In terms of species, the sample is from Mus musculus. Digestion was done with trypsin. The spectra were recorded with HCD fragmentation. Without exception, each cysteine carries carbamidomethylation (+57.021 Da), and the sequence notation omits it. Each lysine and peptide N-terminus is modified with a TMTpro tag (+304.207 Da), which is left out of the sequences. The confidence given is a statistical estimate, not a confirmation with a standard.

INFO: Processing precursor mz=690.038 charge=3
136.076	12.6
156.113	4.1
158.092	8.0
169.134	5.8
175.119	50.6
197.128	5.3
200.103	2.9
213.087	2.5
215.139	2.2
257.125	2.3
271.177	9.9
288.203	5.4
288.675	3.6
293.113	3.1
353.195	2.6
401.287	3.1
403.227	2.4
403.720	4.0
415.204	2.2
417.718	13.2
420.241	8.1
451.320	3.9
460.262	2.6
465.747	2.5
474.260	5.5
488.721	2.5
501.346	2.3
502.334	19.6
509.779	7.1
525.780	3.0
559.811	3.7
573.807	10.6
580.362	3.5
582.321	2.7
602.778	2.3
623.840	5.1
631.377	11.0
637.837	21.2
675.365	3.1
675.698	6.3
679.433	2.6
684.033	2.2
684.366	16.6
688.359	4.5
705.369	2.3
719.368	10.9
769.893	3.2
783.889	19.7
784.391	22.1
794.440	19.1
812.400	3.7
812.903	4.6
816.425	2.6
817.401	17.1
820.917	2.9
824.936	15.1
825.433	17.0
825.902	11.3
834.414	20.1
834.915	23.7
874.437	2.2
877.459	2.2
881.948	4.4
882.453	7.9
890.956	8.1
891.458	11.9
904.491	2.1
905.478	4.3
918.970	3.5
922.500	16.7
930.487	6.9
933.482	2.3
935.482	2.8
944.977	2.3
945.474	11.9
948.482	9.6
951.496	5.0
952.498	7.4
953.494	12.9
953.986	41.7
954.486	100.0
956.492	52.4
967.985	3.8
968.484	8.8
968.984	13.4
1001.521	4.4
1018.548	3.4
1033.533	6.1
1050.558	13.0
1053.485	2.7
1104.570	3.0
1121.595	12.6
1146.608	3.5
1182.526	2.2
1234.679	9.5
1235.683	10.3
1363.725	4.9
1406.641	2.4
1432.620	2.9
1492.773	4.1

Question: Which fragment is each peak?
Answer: 175.119: y(1) +R; 288.203: y(2) +L; 401.287: y(3) +I; 502.334: y(4) +T; 631.377: y(5) +E; 794.440: y(6) +Y; 922.500: y(7) +Q; 1050.558: y(8) +Q; 525.780: y(8) 2+; 1121.595: y(9) +A; 1234.679: y(10) +L; 1363.725: y(11) +E; 1492.773: y(12) +E; 824.936: y(13) 2+ +R; 420.241: b(1) +D; 288.675: b(2) 2+ +R; 353.195: b(3) 2+ +E; 417.718: b(4) 2+ +E; 474.260: b(5) 2+ +L; 1018.548: b(6) +A; 509.779: b(6) 2+; 1146.608: b(7) +Q; 573.807: b(7) 2+; 637.837: b(8) 2+ +Q; 719.368: b(9) 2+ +Y; 783.889: b(10) 2+ +E; 890.956: b(12) 2+ +TI; 158.092: y(1)-NH3; 271.177: y(2)-NH3; 904.491: y(7)-H2O; 905.478: y(7)-NH3; 1033.533: y(8)-NH3; 1104.570: y(9)-NH3; 688.359: b(3)-NH3; 817.401: b(4)-NH3; 930.487: b(5)-NH3; 465.747: b(5)-NH3 2+; 1001.521: b(6)-NH3; 825.902: b(11)-NH3 2+; 881.948: b(12)-H2O 2+; 684.033: precursor-H2O 3+; 684.366: precursor-NH3 3+; 197.128: internal TI-H2O; 200.103: internal AQ; 215.139: internal TI; 257.125: internal QQ; 293.113: internal YE; 136.076: imm(Y); 784.391: b(10) 2+ M+1; 825.433: y(13) 2+ M+1; 882.453: b(12)-H2O 2+ M+1; 891.458: b(12) 2+ M+1; 1235.683: y(10) M+1

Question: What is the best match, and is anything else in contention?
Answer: DREELAQQYETILR [firm, 99%]